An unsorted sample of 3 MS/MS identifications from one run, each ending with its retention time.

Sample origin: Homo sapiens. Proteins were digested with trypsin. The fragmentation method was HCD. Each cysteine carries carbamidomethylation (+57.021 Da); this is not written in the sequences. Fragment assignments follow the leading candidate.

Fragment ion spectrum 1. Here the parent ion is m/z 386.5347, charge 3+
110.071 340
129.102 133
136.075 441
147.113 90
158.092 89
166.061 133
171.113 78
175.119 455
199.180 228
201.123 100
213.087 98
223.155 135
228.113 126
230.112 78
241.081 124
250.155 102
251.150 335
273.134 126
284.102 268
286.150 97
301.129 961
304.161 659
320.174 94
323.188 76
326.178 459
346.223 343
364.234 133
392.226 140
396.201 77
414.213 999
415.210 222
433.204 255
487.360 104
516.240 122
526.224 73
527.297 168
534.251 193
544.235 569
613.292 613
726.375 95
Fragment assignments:
| m/z | ion |
|---|---|
| 414.213 | b3 |
| 301.129 | b2 |
| 304.161 | y2 |
| 613.292 | y5-H2O |
| 175.119 | y1 |
| 136.075 | immonium Y |
| 110.071 | immonium H |
| 251.150 | int HL |
| 433.204 | y3 |
| 534.251 | y4 |
| 527.297 | b4 |
| 223.155 | int HL-CO |
| 364.234 | int HLL |
| 273.134 | a2 |
| 516.240 | y4-H2O |
| 286.150 | y2-H2O |
| 726.375 | y6-H2O |
| 158.092 | y1-NH3 |
| 396.201 | b3-H2O |
Possible identities:
1) YHLLPTEQ[Deamidated]R - 0.99
Retention time: 31.1 min

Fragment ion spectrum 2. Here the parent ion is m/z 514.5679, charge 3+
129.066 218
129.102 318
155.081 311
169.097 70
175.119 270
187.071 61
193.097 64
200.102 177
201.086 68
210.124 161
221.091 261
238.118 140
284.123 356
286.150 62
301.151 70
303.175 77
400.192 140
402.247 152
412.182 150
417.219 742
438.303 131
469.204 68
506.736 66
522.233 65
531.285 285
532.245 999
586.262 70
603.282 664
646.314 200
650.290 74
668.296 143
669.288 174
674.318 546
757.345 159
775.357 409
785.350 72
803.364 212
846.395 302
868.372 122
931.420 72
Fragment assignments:
| m/z | ion |
|---|---|
| 532.245 | y4 |
| 417.219 | y3 |
| 603.282 | y5 |
| 674.318 | y6 |
| 284.123 | int PAD |
| 175.119 | y1 |
| 129.066 | b2 |
| 803.364 | y7 |
| 200.102 | b3 |
| 412.182 | int PADQ |
| 668.296 | b8 |
| 400.192 | y3-NH3 |
| 868.372 | b10 |
| 303.175 | y2 |
| 650.290 | b8-H2O |
| 785.350 | y7-H2O |
| 931.420 | y9 |
| 169.097 | int AP |
| 469.204 | int PADQG |
| 201.086 | int AE |
| 286.150 | y2-NH3 |
| 187.071 | int AD |
Possible identities:
1) AGAPADQGAEAADNQR - 0.99
Retention time: 21.5 min

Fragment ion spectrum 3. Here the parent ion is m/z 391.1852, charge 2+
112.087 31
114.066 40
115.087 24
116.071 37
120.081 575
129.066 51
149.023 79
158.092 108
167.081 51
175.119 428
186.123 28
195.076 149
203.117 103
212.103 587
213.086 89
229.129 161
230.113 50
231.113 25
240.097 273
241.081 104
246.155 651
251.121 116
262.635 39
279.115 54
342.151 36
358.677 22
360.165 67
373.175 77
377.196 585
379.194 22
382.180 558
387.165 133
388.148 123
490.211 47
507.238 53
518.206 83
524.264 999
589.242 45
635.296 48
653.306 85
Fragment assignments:
| m/z | ion |
|---|---|
| 524.264 | y4 |
| 246.155 | y2 |
| 377.196 | y3 |
| 120.081 | immonium F |
| 382.180 | parent-H2O^2+ |
| 175.119 | y1 |
| 240.097 | b2-H2O |
| 229.129 | y2-NH3 |
| 387.165 | b3-H2O |
| 388.148 | b3-NH3 |
| 251.121 | int FM-CO |
| 158.092 | y1-NH3 |
| 241.081 | b2-NH3 |
| 653.306 | y5 |
| 518.206 | b4-H2O |
| 360.165 | y3-NH3 |
| 279.115 | int FM |
| 507.238 | y4-NH3 |
| 230.113 | a2 |
| 635.296 | y5-H2O |
| 589.242 | b5-H2O |
| 262.635 | y4^2+ |
| 112.087 | immonium R-NH3 |
Possible identities:
1) QEFMAR - 0.99
Retention time: 25.4 min